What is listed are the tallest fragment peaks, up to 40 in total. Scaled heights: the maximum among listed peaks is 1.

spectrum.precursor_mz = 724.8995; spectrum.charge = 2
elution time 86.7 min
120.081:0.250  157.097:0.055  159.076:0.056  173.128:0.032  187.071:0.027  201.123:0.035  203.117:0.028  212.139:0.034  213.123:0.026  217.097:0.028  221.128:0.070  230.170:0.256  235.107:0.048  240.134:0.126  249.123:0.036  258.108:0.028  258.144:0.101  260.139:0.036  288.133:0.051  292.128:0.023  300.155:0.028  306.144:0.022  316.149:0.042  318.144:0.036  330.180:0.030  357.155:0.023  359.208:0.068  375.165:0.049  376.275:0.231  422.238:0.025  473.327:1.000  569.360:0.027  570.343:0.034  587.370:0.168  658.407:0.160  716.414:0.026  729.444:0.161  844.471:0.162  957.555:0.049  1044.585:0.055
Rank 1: VGTFSLDAANPK[TMT6plex]
Chance of being right: 0.99
Runners-up: -
Mods: a TMT 6/10/11-plex tag on K12; Monoisotopic mass: 1447.7874 Da; Precursor error: -2.0 ppm; Bonds covered: 10 of 11; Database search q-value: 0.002; From protein: Laminin subunit alpha-5 (Lama5, Q61001); Species: Mus musculus
Labelled peaks:
| m/z | ion |
|---|---|
| 120.081 | Imm-F |
| 157.097 | b2 |
| 159.076 | internal GT |
| 173.128 | internal SL-CO |
| 187.071 | internal DA |
| 201.123 | internal SL |
| 217.097 | internal FS-H2O |
| 221.128 | internal TF-CO |
| 230.170 | tag ion |
| 235.107 | internal FS |
| 240.134 | b3-H2O |
| 249.123 | internal TF |
| 258.108 | internal DAA |
| 258.144 | b3 |
| 288.133 | internal GTF-H2O |
| 300.155 | internal LDA |
| 306.144 | internal GTF |
| 316.149 | internal SLD |
| 376.275 | y1 |
| 473.327 | y2 |
| 569.360 | y3-H2O |
| 570.343 | y3-NH3 |
| 587.370 | y3 |
| 658.407 | y4 |
| 729.444 | y5 |
| 844.471 | y6 |
| 957.555 | y7 |
| 1044.585 | y8 |

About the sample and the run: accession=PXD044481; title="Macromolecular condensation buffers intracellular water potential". Sample origin: Mus musculus. Experimental condition: material: primary lung fibroblasts; tmt channels: control, hypoosmotic, hyperosmotic, low temperature, high temperature (duplicates) mixed in one run. Protease: trypsin. Precursors were fragmented using HCD; instrument: Q Exactive.